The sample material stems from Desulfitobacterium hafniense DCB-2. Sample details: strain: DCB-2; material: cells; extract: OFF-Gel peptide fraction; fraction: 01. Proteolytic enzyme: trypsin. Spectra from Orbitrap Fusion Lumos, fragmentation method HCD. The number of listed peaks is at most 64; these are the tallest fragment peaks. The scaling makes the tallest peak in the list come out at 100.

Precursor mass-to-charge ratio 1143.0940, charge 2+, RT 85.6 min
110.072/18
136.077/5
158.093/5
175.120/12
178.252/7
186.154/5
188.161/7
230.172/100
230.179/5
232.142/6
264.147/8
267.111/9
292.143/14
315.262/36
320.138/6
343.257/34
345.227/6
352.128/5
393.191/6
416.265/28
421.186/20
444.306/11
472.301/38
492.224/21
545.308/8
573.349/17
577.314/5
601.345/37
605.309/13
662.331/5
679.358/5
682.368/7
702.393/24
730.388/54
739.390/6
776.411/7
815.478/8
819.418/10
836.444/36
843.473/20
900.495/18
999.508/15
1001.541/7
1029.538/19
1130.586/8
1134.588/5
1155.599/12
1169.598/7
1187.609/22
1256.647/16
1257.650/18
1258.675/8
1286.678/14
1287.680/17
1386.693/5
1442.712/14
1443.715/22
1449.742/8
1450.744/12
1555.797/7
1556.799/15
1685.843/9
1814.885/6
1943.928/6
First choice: [TMT6plex]-IEEELGETGVYPGHEALGR
How sure: 0.99
Formula: C97[13C]4H158N25[15N]O34; Monoisotopic mass: 2284.1538 Da; Intensity explained: 88%; Bonds covered: 18 of 18; Protein's organism: Desulfitobacterium hafniense; Neutral mass: 2284.173 Da; Order taken from the database: none
Interpreted peaks: 230.172: cleaved tag; 730.388: b(4); 472.301: b(2); 601.345: b(3); 836.444: y(8); 315.262: a(1); 343.257: b(1); 416.265: y(4); 702.393: a(4); 1187.609: b(9); 1443.715: y(14) isotope; 492.224: int PGHEA; 421.186: int PGHE; 843.473: b(5); 1029.538: b(7); 110.072: immonium H; 1257.650: y(12) isotope; 900.495: b(6); 573.349: a(3); 1287.680: b(10) isotope; 1256.647: y(12); 999.508: y(9); 1286.678: b(10); 1442.712: y(14); 292.143: int PGH; 605.309: int PGHEAL; 1155.599: y(11); 175.120: y(1); 1450.744: b(11) isotope; 444.306: a(2); 819.418: y(8)-NH3; 267.111: int HE; 1449.742: b(11); 1130.586: b(8); 815.478: a(5); 1258.675: a(10); 545.308: y(5); 1555.797: y(15); 682.368: y(6); 1001.541: a(7); 1169.598: b(9)-H2O; 232.142: y(2); 739.390: y(7); 345.227: y(3); 1134.588: p-NH3 2+; 158.093: y(1)-NH3; 136.077: immonium Y